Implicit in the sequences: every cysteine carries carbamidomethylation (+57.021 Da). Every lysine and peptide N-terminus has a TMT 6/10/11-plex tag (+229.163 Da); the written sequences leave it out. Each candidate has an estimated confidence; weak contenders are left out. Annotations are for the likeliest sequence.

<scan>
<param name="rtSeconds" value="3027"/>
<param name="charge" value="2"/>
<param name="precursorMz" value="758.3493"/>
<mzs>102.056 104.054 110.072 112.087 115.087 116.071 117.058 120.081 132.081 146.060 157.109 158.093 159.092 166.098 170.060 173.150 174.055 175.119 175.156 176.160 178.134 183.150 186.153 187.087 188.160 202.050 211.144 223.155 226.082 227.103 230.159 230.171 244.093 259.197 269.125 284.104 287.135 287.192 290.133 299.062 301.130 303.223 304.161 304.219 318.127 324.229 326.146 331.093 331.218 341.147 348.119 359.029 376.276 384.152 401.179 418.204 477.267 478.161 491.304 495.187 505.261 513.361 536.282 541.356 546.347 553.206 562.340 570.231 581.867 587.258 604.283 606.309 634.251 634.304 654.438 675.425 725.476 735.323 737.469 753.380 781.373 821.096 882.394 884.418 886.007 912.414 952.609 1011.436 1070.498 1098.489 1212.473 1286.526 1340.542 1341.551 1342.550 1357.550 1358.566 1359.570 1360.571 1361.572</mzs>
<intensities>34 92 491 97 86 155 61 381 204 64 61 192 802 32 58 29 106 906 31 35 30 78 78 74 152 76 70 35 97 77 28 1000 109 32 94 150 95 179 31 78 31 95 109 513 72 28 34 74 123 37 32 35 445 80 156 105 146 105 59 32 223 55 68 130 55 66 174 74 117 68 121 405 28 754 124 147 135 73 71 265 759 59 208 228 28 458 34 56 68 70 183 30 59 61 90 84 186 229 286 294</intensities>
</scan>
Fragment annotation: 175.119 (y1 +R), 304.161 (y2 +E), 418.204 (y3 +N), 604.283 (y4 +W), 735.323 (y5 +M), 882.394 (y6 +F), 1011.436 (y7 +E), 287.192 (b1 +G), 505.261 (b2 +W[+31.9898]), 634.304 (b3 +E), 781.373 (b4 +F), 912.414 (b5 +M), 1098.489 (b6 +W), 157.109 (y1-H2O), 158.093 (y1-NH3), 287.135 (y2-NH3), 401.179 (y3-NH3), 587.258 (y4-NH3), 1212.473 (y8-NH3), 259.197 (a1), 477.267 (a2), 606.309 (a3), 753.380 (a4), 884.418 (a5), 1070.498 (a6), 226.082 (int NE-H2O), 244.093 (int NE), 290.133 (int MW-CO), 301.130 (int WN), 318.127 (int MW), 348.119 (int W[+31.9898]E), 495.187 (int W[+31.9898]EF), 102.056 (imm E), 104.054 (imm M), 112.087 (imm R-NH3), 120.081 (imm F), 159.092 (imm W), 230.171 (whole tag)
Interpretation: GW[+31.9898]EFMWNER [good]
Modified residues: dioxidation on W2; Precursor mass error: +1.7 ppm; Intensity explained: 57%; Cleavages seen: 8 of 8; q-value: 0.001; Measured neutral mass: 1514.684 Da; Stretches of unproven order: none

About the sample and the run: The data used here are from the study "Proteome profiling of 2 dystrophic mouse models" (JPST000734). The sample was obtained from Mus musculus. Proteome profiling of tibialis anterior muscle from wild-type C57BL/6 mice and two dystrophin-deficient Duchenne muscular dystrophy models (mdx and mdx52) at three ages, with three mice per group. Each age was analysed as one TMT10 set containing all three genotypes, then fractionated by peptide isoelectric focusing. Experimental condition: strain: C57BL/6 background; material: tibialis anterior muscle; health: mixed: healthy and Duchenne muscular dystrophy models; time: 80 weeks of age; multiplexed genotypes: wild type, mdx, mdx52 (3 mice each); fraction: IEF fraction 53. For digestion, trypsin was used. The instrument in this experiment was Q Exactive; ions were fragmented by HCD.